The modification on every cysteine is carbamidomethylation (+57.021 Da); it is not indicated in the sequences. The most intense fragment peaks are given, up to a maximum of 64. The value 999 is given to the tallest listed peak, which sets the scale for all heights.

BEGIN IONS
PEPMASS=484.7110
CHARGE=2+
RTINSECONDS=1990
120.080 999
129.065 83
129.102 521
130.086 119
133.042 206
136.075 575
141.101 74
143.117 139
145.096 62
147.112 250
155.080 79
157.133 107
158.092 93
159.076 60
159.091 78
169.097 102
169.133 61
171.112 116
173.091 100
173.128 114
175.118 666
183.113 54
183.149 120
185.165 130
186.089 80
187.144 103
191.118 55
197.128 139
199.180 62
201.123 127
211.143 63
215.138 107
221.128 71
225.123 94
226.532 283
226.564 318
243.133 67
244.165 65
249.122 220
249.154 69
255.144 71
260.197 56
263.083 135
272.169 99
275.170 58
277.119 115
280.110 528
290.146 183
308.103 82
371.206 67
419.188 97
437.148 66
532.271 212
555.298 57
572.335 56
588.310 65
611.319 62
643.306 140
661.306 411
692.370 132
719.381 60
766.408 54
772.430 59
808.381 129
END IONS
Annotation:
120.080  F immonium
133.042  a1
158.092  y1-NH3
175.118  y1
280.110  a2
290.146  y2
308.103  b2
419.188  y3
437.148  b3
532.271  y4
643.306  y5-H2O
661.306  y5
808.381  y6
Potential peptides:
- CFEIEDR | fairly confident, 95%
PTMs: only the fixed ones | Mass error: +0.5 ppm | Intensity explained: 39% | Cleavages seen: 6 of 6 | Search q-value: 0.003 | Observed mass: 967.407 Da | Residues the ladder does not order: none

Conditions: Experimental condition: material: tomb wall material. Proteolytic enzyme: trypsin. The data come from Orbitrap Exploris 480.